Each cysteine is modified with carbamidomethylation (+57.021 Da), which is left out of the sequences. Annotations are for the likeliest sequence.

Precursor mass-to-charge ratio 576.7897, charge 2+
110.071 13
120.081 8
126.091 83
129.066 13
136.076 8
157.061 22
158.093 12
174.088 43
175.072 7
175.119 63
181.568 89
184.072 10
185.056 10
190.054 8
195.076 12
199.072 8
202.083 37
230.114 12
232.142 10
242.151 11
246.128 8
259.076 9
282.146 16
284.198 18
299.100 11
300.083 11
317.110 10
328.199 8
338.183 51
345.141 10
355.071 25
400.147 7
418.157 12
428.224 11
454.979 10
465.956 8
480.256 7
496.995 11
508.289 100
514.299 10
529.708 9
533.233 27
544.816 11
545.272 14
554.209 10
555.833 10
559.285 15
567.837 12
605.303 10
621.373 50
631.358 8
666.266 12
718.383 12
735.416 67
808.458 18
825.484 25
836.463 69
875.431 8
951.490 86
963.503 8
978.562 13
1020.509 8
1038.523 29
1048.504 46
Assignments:
126.091 → imm K(ac)-NH3
136.076 → imm Y
158.093 → y1-NH3
174.088 → a2
175.119 → y1
184.072 → b2-H2O
185.056 → b2-NH3
202.083 → b2
284.198 → int(IK[Acetyl])
299.100 → b3-H2O
300.083 → b3-NH3
317.110 → b3
338.183 → y2
400.147 → b4-H2O
418.157 → b4
508.289 → y3
621.373 → y4
718.383 → y5-NH3
735.416 → y5
836.463 → y6
951.490 → y7
1020.509 → y8-H2O
1038.523 → y8
Interpretation: NSDTNIK[Acetyl]YR
Match probability: 99%
Next best: none
Mass error: +6.7 ppm | Backbone bonds with an ion: 8 of 8 | Precursor neutral mass: 1151.565 Da | Order taken from the database: none

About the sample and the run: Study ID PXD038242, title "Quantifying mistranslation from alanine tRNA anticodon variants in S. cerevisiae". Sample origin: Saccharomyces cerevisiae. The sample: material: cells; medium: medium lacking leucine and uracil. The enzyme used for digestion was trypsin. For these measurements the instrument was Orbitrap Eclipse and fragmentation was done by HCD.